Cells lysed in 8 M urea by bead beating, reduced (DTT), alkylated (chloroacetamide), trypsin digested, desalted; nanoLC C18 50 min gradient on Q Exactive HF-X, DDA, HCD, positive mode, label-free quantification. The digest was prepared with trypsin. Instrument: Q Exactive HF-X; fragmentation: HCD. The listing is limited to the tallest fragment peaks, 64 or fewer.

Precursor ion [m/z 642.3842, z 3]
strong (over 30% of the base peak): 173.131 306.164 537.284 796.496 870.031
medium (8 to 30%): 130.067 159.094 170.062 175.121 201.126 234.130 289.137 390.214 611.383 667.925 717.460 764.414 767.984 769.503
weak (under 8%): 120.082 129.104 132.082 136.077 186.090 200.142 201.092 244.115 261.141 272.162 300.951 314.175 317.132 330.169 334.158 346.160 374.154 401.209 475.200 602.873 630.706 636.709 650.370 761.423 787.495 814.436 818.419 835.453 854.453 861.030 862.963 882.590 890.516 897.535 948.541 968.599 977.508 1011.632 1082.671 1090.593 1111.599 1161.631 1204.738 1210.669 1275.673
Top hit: WFGTVIPRPGVNTVILR
ID confidence: near certain
Modified residues: none | Formula: C91H145N25O21 | Calculated mass: 1924.1047 Da | Order taken from the database: P7-R8, P9-L16
Peaks accounted for: 120.082 F immonium, 159.094 W immonium, 175.121 y1+, 306.164 a2+, 334.158 b2+, 602.873 y11-NH3++, 611.383 y11++, 636.709 prec-NH3+++, 667.925 y12++, 717.460 y13++, 767.984 y14++, 787.495 y15-H2O++, 796.496 y15++, 861.030 y16-H2O++, 870.031 y16++, 968.599 y9+, 1204.738 y11-NH3+
Further peaks fit a co-eluting peptide: TVAELPTAILVR/2 at m/z 641.90, with 201.126 b2+, 272.162 b3+, 401.209 b4+, 769.503 y7+, 882.590 y8+, 1011.632 y9+, 1082.671 y10+